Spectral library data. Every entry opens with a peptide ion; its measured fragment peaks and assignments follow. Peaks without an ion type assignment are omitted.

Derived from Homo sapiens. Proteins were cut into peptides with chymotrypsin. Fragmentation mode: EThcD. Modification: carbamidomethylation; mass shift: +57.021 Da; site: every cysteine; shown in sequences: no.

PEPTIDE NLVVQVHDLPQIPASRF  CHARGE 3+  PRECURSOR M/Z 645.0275
306.169,19 z2
307.176,16 z2+H
394.208,11 z3+H
443.298,12 c4
458.258,9 y8++
571.357,9 c5
577.311,19 y5
670.426,23 c6
674.376,33 z6
678.887,18 b12++
679.388,20 b12++ 13C
795.931,14 z14++
796.433,24 z14++ 13C
803.938,22 y14++
807.485,55 c7
845.469,13 z15++
845.967,15 z15++ 13C
853.474,14 y15++
893.012,100 c16++
902.009,43 z16++
922.512,58 c8
1012.572,51 z9
1127.599,34 z10
1243.679,9 b11
1260.709,42 c11
1264.657,17 z11
1364.732,8 z12+H
1491.786,13 z13
1492.791,23 z13+H
1507.804,8 y13
1508.813,9 y13 13C
1540.871,8 c14-H
1541.880,16 c14
1591.863,22 z14+H
1627.908,15 c15-H
1628.912,36 c15
1690.934,9 z15+H
1785.020,12 c16
1804.016,28 z16+H
Assignment confidence: very strong

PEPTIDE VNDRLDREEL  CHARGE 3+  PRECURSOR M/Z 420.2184
197.093,5 b2-NH3
214.119,100 b2
231.146,5 c2
329.146,5 b3
346.173,21 c3
443.747,35 c7++
502.274,39 c4
508.269,73 c8++
515.260,15 z8++
523.268,7 y8++
530.271,40 z4
546.290,5 y4
572.790,85 c9++
580.290,7 y9++
645.297,23 z5
661.317,5 y5
730.385,46 c6
758.381,33 z6
886.486,28 c7
914.482,33 z7
1015.528,16 c8
1029.508,23 z8
1030.515,24 z8+H
1045.527,4 y8
1144.566,9 c9
1145.574,11 c9 13C
Assignment confidence: very strong

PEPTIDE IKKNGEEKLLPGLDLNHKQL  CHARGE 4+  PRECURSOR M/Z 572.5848
387.309,54 c3
501.352,24 c4
558.373,76 c5
623.340,34 z5
662.902,34 c12++
682.402,32 c18+++
682.736,47 c18+++ 13C
687.416,41 c6
719.444,43 c13++
720.076,19 z19+++
725.088,48 c19+++
736.423,51 z6
736.941,37 z13++
737.439,41 z13++ 13C
776.958,60 c14++
801.461,34 z14++
816.459,73 c7
833.500,49 c15++
849.463,49 y7-H2O
851.450,26 z7
865.983,100 z15++
890.521,36 c16++
894.492,20 z16++
902.501,36 y16++
951.515,52 z17++
959.050,43 c17++
964.535,28 z8
1015.562,68 z18++
1016.064,93 z18++ 13C
1023.098,92 c18++
1087.628,29 y19++
1231.693,20 z11
1473.878,22 z13+H
1731.964,20 z15+H
Assignment confidence: very strong

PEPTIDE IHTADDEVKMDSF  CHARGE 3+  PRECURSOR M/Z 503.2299
166.087,11 y1
251.151,15 b2
268.177,25 c2
369.225,19 c3
440.263,17 c4
497.228,14 precursor-H2O+++
555.290,39 c5
579.286,36 c10++
611.263,21 z5
627.281,8 y5
636.799,37 c11++
670.317,100 c6
671.802,27 b12++
680.315,51 c12++
689.790,23 z12++
710.331,26 z6
799.359,24 c7
839.374,92 z7
898.427,26 c8
954.400,32 z8
1026.522,30 c9
1069.427,19 z9
1140.464,36 z10
1157.562,26 c10
1241.511,45 z11
1257.532,8 y11
1272.590,11 c11
1379.578,23 z12+H
Assignment confidence: very strong

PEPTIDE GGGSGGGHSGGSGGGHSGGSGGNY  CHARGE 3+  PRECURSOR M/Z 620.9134
182.082,8 y1
333.153,18 c5
390.175,9 c6
446.189,5 c7-H
447.197,25 c7
554.223,7 y6
584.257,78 c8
614.913,14 precursor-H2O+++
615.243,41 precursor-NH3+++
671.289,22 c9
683.266,9 z8+H
691.285,5 c19++
728.310,19 c10
773.310,8 y19++
784.323,8 c11-H
785.332,54 c11
791.823,68 c22++
793.812,41 z20++
801.820,21 y20++
819.318,34 z9
835.337,6 y9
837.328,74 z21++
840.333,22 b23++
845.338,6 y21++
848.846,100 c23++
865.839,30 z22++
871.357,9 c12-H
872.364,35 c12
873.849,14 y22++
876.340,25 z10
892.359,7 y10
894.350,36 z23++
949.380,9 y11
985.401,6 c14-H
986.408,31 c14
990.384,28 z12
1006.402,9 y12
1043.430,40 c15
1077.416,46 z13
1134.437,15 z14
1150.456,6 y14
1179.482,7 c16-H
1191.459,19 z15
1278.492,62 z16
1415.551,23 z17
1472.574,8 z18
1529.594,16 z19
1582.641,9 c22
1587.623,11 z20+H
1674.657,12 z21+H
1731.677,5 z22+H
1788.699,5 z23+H
Assignment confidence: very strong

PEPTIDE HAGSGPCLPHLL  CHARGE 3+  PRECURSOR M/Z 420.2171
155.093,5 c1
209.104,11 b2
226.130,3 c2
262.633,9 c6++
283.152,18 c3
334.135,9 b7++
370.184,39 c4
390.677,12 b8++
410.179,10 b5
479.299,33 y4
516.247,100 c10++
524.259,28 c6
572.788,37 c11++
576.364,45 z5
592.383,14 y5
667.264,10 b7
684.290,76 c7
752.414,6 y6
849.467,4 y7
890.469,13 z8
894.426,16 c9
906.490,8 y8
977.501,20 z9
993.521,5 y9
1031.486,11 c10
1035.525,4 z10+H
1105.561,18 z11
1144.572,4 c11
Assignment confidence: very strong